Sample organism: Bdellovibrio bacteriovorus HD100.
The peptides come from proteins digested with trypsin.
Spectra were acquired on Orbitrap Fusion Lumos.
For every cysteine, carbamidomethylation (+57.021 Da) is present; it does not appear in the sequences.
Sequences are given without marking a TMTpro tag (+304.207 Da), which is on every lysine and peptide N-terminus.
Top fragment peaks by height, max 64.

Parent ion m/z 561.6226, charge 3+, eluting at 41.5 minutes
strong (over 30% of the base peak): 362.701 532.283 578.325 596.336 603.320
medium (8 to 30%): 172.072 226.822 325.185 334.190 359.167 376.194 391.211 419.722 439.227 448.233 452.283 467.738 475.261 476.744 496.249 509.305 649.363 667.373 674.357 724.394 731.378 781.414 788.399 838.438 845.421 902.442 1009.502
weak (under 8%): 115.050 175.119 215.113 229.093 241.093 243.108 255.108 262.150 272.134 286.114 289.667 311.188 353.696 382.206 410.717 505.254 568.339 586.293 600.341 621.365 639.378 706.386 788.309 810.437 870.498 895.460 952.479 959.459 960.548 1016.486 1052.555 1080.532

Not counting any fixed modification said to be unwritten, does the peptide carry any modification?
No modifications to list.

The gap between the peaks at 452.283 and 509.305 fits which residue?
Gap: 57.022 | Match: glycine (G) | Residue mass: 57.021

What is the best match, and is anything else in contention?
FGSAGGGGGGAAGVNSR
Estimated probability: 99%
Other possibilities: n/a

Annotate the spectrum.
115.05: int GG | 172.07: int GGG | 175.12: y1 | 229.09: int GGGG | 243.11: int AGGG | 262.15: y2 | 359.17: y3-17 | 376.19: y3 | 452.28: b1 | 475.26: y4 | 509.31: b2 | 532.28: y5 | 568.34: a3 | 578.33: b3-18 | 586.29: y6-17 | 596.34: b3 | 603.32: y6 | 639.38: a4 | 649.36: b4-18 | 667.37: b4 | 674.36: y7 | 706.39: b5-18 | 724.39: b5 | 731.38: y8 | 781.41: b6 | 788.40: y9 | 810.44: a7 | 838.44: b7 | 845.42: y10 | 895.46: b8 | 902.44: y11 | 952.48: b9 | 959.46: y12 | 1009.50: b10 | 1016.49: y13 | 1080.53: b11

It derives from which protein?
Peptide ABC transporter, permease protein (Bd0358, Q6MQU8), residues 44 to 60.

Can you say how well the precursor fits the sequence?
Referenced to the computed m/z of 561.6225, the error is +0.2 ppm.